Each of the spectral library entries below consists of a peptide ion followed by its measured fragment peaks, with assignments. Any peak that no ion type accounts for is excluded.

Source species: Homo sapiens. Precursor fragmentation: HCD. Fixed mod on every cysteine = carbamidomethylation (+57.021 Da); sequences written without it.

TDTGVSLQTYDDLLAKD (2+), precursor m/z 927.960
101.071 = 11 immonium Q
136.076 = 42 immonium Y
173.128 = 22 internal SL-CO
200.139 = 21 internal AK
201.125 = 30 internal SL
217.082 = 24 b(2)+
229.119 = 12 internal DL
258.146 = 21 internal TGV
262.139 = 34 y(2)+
318.129 = 12 b(3)+
329.183 = 10 internal SLQ
333.177 = 39 y(3)+
357.143 = 30 b(4)-H2O+
375.149 = 36 b(4)+
446.222 = 23 a(5)+
456.208 = 14 b(5)-H2O+
474.218 = 48 b(5)+
886.412 = 11 b(9)-NH3+
919.432 = 10 prec-NH3++
952.458 = 12 y(8)+
1053.517 = 59 y(9)+
1163.564 = 10 y(10)-H2O+
1164.538 = 31 y(10)-NH3+
1181.565 = 44 y(10)+
1294.648 = 32 y(11)+
1381.681 = 100 y(12)+
Assignment confidence: confident, 99%

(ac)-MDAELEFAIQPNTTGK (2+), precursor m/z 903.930
120.082 = 39 immonium F
129.103 = 30 y(1)-H2O+
130.087 = 8 y(1)-NH3+
147.114 = 7 y(1)+
204.136 = 8 y(2)+
289.087 = 14 b(2)+
305.184 = 9 y(3)+
316.115 = 23 internal DAE
332.126 = 8 a(3)+
360.122 = 55 b(3)+
489.167 = 99 b(4)+
602.250 = 65 b(5)+
617.327 = 100 y(6)+
728.361 = 34 y(7)-NH3+
731.286 = 48 b(6)+
858.474 = 28 y(8)+
929.508 = 42 y(9)+
1076.575 = 31 y(10)+
1205.617 = 25 y(11)+
1318.689 = 13 y(12)+
Assignment confidence: confident, 99%

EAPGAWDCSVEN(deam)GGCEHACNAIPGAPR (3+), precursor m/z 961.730
110.071 = 6 immonium H
155.081 = 19 internal PG
159.091 = 4 immonium W
172.108 = 3 y(3)++
173.092 = 10 a(2)+
175.118 = 9 y(1)+
201.086 = 3 b(2)+
226.118 = 27 internal APG
272.171 = 11 y(2)+
337.149 = 18 b(4)-H2O+
355.161 = 2 b(4)+
400.229 = 3 y(4)+
408.185 = 4 b(5)-H2O+
412.196 = 9 internal PGAW
426.198 = 4 b(5)+
497.282 = 100 y(5)+
527.222 = 26 internal PGAWD
594.264 = 2 b(6)-H2O+
610.364 = 8 y(6)+
681.405 = 4 y(7)+
755.334 = 2 y(14)++
783.848 = 15 y(15)++
795.438 = 3 y(8)+
841.357 = 13 y(16)++
895.040 = 81 y(25)+++
905.887 = 18 y(17)++
955.475 = 14 y(9)+
998.928 = 14 y(19)++
1026.512 = 18 y(10)+
1070.430 = 4 y(20)-NH3++
1078.947 = 16 y(20)++
1136.463 = 17 y(21)++
1163.571 = 4 y(11)+
1229.510 = 13 y(22)++
Assignment confidence: confident, 99%